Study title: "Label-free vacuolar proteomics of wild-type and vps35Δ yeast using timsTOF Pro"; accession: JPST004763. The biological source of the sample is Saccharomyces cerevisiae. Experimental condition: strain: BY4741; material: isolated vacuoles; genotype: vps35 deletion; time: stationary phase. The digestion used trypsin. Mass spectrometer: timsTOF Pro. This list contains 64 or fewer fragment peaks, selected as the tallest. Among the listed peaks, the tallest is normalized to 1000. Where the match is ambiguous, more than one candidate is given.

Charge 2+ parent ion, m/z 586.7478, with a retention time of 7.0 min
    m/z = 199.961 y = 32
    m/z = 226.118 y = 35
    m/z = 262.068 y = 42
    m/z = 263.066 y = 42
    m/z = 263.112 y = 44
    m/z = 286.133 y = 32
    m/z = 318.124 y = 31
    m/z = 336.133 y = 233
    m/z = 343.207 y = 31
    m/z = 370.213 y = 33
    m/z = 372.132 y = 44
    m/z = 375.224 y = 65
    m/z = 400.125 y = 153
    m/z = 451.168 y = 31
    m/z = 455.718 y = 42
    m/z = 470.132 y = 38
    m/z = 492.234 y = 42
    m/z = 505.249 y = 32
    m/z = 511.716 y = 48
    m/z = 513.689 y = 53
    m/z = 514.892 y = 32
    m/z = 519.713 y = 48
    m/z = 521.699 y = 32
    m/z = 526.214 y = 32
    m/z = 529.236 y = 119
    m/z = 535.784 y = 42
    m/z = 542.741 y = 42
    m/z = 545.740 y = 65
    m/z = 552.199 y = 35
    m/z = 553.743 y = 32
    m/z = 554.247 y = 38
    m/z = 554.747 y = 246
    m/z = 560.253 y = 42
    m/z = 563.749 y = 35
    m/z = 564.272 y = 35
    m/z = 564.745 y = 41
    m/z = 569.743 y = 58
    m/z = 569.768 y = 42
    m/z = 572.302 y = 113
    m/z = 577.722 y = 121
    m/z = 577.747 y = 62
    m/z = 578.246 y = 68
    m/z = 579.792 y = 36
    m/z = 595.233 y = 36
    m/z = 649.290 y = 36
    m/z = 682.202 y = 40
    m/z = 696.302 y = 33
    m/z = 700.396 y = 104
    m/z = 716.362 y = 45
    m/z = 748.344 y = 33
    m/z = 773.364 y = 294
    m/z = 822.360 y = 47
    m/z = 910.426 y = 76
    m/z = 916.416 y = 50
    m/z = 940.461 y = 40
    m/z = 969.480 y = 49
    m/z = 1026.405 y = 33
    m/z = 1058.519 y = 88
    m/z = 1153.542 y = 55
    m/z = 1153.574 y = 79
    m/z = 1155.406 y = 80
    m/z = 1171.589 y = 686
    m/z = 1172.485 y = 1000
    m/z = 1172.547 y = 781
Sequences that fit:
1. DM[Oxidation]HPGEDIDK (confidence 98%)
Modified residues: oxidation on M2 | Elemental formula: C47H73N13O20S | Precursor mass error: -0.4 ppm | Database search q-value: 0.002 | Measured neutral mass: 1171.481 Da
Annotation:
    m/z = 199.961 y = 32 label = ?
    m/z = 226.118 y = 35 label = ?
    m/z = 262.068 y = 42 label = ?
    m/z = 263.066 y = 42 label = b2
    m/z = 263.112 y = 44 label = ?
    m/z = 286.133 y = 32 label = ?
    m/z = 318.124 y = 31 label = ?
    m/z = 336.133 y = 233 label = ?
    m/z = 343.207 y = 31 label = ?
    m/z = 370.213 y = 33 label = ?
    m/z = 372.132 y = 44 label = a3
    m/z = 375.224 y = 65 label = y3
    m/z = 400.125 y = 153 label = b3
    m/z = 451.168 y = 31 label = ?
    m/z = 455.718 y = 42 label = y8^2
    m/z = 470.132 y = 38 label = ?
    m/z = 492.234 y = 42 label = ?
    m/z = 505.249 y = 32 label = ?
    m/z = 511.716 y = 48 label = ?
    m/z = 513.689 y = 53 label = b9^2
    m/z = 514.892 y = 32 label = ?
    m/z = 519.713 y = 48 label = ?
    m/z = 521.699 y = 32 label = ?
    m/z = 526.214 y = 32 label = ?
    m/z = 529.236 y = 119 label = y9^2
    m/z = 535.784 y = 42 label = ?
    m/z = 542.741 y = 42 label = ?
    m/z = 545.740 y = 65 label = ?
    m/z = 552.199 y = 35 label = ?
    m/z = 553.743 y = 32 label = ?
    m/z = 554.247 y = 38 label = ?
    m/z = 554.747 y = 246 label = precursor-64^2
    m/z = 560.253 y = 42 label = ?
    m/z = 563.749 y = 35 label = ?
    m/z = 564.272 y = 35 label = ?
    m/z = 564.745 y = 41 label = ?
    m/z = 569.743 y = 58 label = ?
    m/z = 569.768 y = 42 label = ?
    m/z = 572.302 y = 113 label = ?
    m/z = 577.722 y = 121 label = ?
    m/z = 577.747 y = 62 label = precursor-18^2
    m/z = 578.246 y = 68 label = precursor-17^2
    m/z = 579.792 y = 36 label = ?
    m/z = 595.233 y = 36 label = ?
    m/z = 649.290 y = 36 label = ?
    m/z = 682.202 y = 40 label = ?
    m/z = 696.302 y = 33 label = ?
    m/z = 700.396 y = 104 label = ?
    m/z = 716.362 y = 45 label = ?
    m/z = 748.344 y = 33 label = ?
    m/z = 773.364 y = 294 label = y7
    m/z = 822.360 y = 47 label = ?
    m/z = 910.426 y = 76 label = y8
    m/z = 916.416 y = 50 label = ?
    m/z = 940.461 y = 40 label = ?
    m/z = 969.480 y = 49 label = ?
    m/z = 1026.405 y = 33 label = ?
    m/z = 1058.519 y = 88 label = ?
    m/z = 1153.542 y = 55 label = ?
    m/z = 1153.574 y = 79 label = ?
    m/z = 1155.406 y = 80 label = ?
    m/z = 1171.589 y = 686 label = ?
    m/z = 1172.485 y = 1000 label = precursor
    m/z = 1172.547 y = 781 label = ?